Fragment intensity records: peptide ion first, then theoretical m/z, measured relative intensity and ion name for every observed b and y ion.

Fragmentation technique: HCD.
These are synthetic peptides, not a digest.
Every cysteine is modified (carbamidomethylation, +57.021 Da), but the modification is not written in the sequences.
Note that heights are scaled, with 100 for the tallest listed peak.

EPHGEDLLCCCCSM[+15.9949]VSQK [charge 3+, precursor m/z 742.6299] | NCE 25
(147.113,23.0) [y1]
(275.171,17.7) [y2]
(362.203,92.0) [y3]
(428.189,17.7) [y7^2]
(446.214,16.9) [b8^2]
(461.272,32.1) [y4]
(508.204,24.6) [y8^2]
(526.229,16.7) [b9^2]
(550.226,5.1) [b5]
(588.219,61.8) [y9^2]
(606.245,6.8) [b10^2]
(608.307,16.0) [y5]
(668.235,100.0) [y10^2]
(695.339,57.9) [y6]
(724.777,9.8) [y11^2]
(778.337,63.3) [b7]
(855.370,90.2) [y7]
(883.309,24.7) [b14^2]
(891.421,97.9) [b8]
(932.843,21.8) [b15^2]
(1015.401,74.7) [y8]
(1051.451,32.9) [b9]
(1175.431,68.3) [y9]
(1211.482,9.1) [b10]
(1335.462,43.0) [y10]
(1448.546,6.6) [y11]

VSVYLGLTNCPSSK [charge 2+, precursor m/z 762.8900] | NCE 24
(147.113,7.7) [y1]
(187.108,8.7) [b2]
(234.145,3.7) [y2]
(286.176,12.7) [b3]
(321.177,2.4) [y3]
(418.230,20.9) [y4]
(449.239,17.9) [b4]
(538.774,3.1) [y10^2]
(562.324,9.1) [b5]
(578.260,10.7) [y5]
(619.345,5.9) [b6]
(620.306,18.1) [y11^2]
(669.840,8.9) [y12^2]
(692.303,16.9) [y6]
(713.356,5.8) [y13^2]
(793.351,37.8) [y7]
(906.435,18.5) [y8]
(963.456,100.0) [y9]
(1076.541,34.3) [y10]
(1239.604,19.3) [y11]

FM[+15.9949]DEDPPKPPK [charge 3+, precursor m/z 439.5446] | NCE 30
(147.113,11.7) [y1]
(244.166,16.5) [y2]
(283.687,9.3) [y5^2]
(295.111,21.8) [b2]
(332.213,99.7) [y6^2]
(341.218,100.0) [y3]
(389.727,4.1) [y7^2]
(410.138,11.1) [b3]
(454.248,2.4) [y8^2]
(469.313,7.5) [y4]
(511.761,6.5) [y9^2]
(537.234,0.9) [b9^2]
(539.181,6.6) [b4]
(566.366,42.6) [y5]
(585.279,5.6) [y10^2]
(654.208,23.6) [b5]
(663.419,51.1) [y6]
(751.260,1.3) [b6]
(778.446,4.2) [y7]
(848.313,1.0) [b7]
(1022.515,1.4) [y9]

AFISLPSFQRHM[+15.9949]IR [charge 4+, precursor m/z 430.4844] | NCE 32
(175.119,15.3) [y1]
(219.113,27.2) [b2]
(396.542,33.7) [y9^3]
(428.732,7.7) [y6^2]
(502.266,20.0) [y7^2]
(545.782,32.9) [y8^2]
(594.309,100.0) [y9^2]
(650.851,18.2) [y10^2]
(694.367,69.0) [y11^2]

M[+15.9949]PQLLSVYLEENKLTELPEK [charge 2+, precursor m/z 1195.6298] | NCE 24
(373.154,10.8) [b3]
(373.208,100.0) [y3]
(486.238,23.3) [b4]
(486.292,40.5) [y4]
(599.322,44.3) [b5]
(615.335,9.4) [y5]
(686.354,8.9) [b6]
(716.383,15.4) [y6]
(948.486,19.3) [b8]
(1061.570,8.5) [b9]
(1073.586,27.7) [y18^2]
(1122.577,8.1) [b19^2]
(1200.647,9.2) [y10]
(1319.655,9.4) [b11]
(1329.690,20.5) [y11]
(1442.774,18.4) [y12]
(1605.837,40.6) [y13]
(1775.925,8.8) [b15]
(1791.938,22.0) [y15]
(1904.967,20.7) [b16]
(1905.021,20.7) [y16]

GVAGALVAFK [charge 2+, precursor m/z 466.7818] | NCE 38
(147.113,37.1) [y1]
(157.097,100.0) [b2]
(228.134,11.5) [b3]
(285.156,2.6) [b4]
(294.181,58.5) [y2]
(365.218,71.7) [y3]
(438.271,6.9) [y9^2]
(464.287,41.4) [y4]
(577.371,19.6) [y5]
(648.408,10.7) [y6]
(705.429,38.3) [y7]
(776.466,41.6) [y8]

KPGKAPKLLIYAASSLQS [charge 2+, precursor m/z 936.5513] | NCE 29
(226.155,17.1) [b2]
(234.108,32.7) [y2]
(283.176,7.7) [b3]
(347.193,7.5) [y3]
(411.271,10.7) [b4]
(434.225,5.3) [y4]
(482.309,12.9) [b5]
(521.257,7.8) [y5]
(592.294,5.1) [y6]
(605.390,4.8) [b11^2]
(640.908,18.7) [b12^2]
(676.427,43.7) [b13^2]
(719.943,40.9) [b14^2]
(763.459,51.3) [b15^2]
(820.001,67.6) [b16^2]
(826.394,8.0) [y8]
(872.504,9.4) [y17^2]
(884.030,100.0) [b17^2]
(933.624,19.6) [b9]
(1046.708,32.6) [b10]
(1209.772,20.6) [b11]
(1280.809,18.4) [b12]
(1351.846,17.6) [b13]
(1390.794,4.3) [y13]
(1438.878,8.3) [b14]
(1525.910,6.4) [b15]
(1638.994,12.3) [b16]

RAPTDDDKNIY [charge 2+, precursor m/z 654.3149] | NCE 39
(182.081,17.9) [y1]
(228.146,19.8) [b2]
(295.165,5.3) [y2]
(325.198,1.0) [b3]
(409.208,1.0) [y3]
(426.246,12.8) [b4]
(450.215,6.5) [b8^2]
(507.236,45.0) [b9^2]
(541.273,69.1) [b5]
(563.778,4.1) [b10^2]
(656.300,60.4) [b6]
(771.327,100.0) [b7]
(899.422,36.5) [b8]
(1013.465,10.5) [b9]

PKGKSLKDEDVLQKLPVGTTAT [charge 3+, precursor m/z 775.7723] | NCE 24
(120.066,23.9) [y1]
(191.103,32.4) [y2]
(226.155,29.5) [b2]
(283.176,2.6) [b3]
(292.150,13.5) [y3]
(370.245,5.5) [b7^2]
(393.198,4.5) [y4]
(411.271,6.8) [b4]
(427.758,5.3) [b8^2]
(450.219,8.5) [y5]
(492.280,9.5) [b9^2]
(498.303,2.0) [b5]
(549.793,32.3) [b10^2]
(564.835,4.2) [y11^2]
(599.327,72.8) [b11^2]
(611.388,6.1) [b6]
(646.341,52.0) [y7]
(655.869,100.0) [b12^2]
(719.899,71.0) [b13^2]
(739.482,6.1) [b7]
(759.425,17.2) [y8]
(783.946,36.5) [b14^2]
(840.488,92.6) [b15^2]
(854.509,5.5) [b8]
(887.520,18.0) [y9]
(889.015,9.7) [b16^2]
(938.549,54.5) [b17^2]
(958.023,4.6) [y18^2]
(967.060,17.4) [b18^2]
(983.552,4.7) [b9]
(1015.578,24.7) [y10]
(1017.583,44.3) [b19^2]
(1050.581,26.5) [y20^2]
(1068.107,43.9) [b20^2]
(1098.579,5.8) [b10]
(1103.626,17.7) [b21^2]
(1128.662,14.5) [y11]
(1197.647,10.0) [b11]
(1227.731,3.2) [y12]
(1310.731,7.6) [b12]
(1438.790,3.8) [b13]
(1679.969,2.4) [b15]

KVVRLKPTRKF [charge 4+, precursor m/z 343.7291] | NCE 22
(166.086,3.1) [y1]
(298.716,2.2) [b5^2]
(324.695,7.8) [y5^2]
(349.226,0.7) [y8^3]
(360.245,4.1) [b9^3]
(362.763,1.2) [b6^2]
(382.249,21.0) [y9^3]
(402.943,3.1) [b10^3]
(415.271,100.0) [y10^3]
(450.282,0.9) [y3]
(523.335,1.6) [y8^2]
(539.864,2.9) [b9^2]
(551.330,2.0) [y4]
(572.869,1.7) [y9^2]
(596.424,4.2) [b5]
(648.383,6.2) [y5]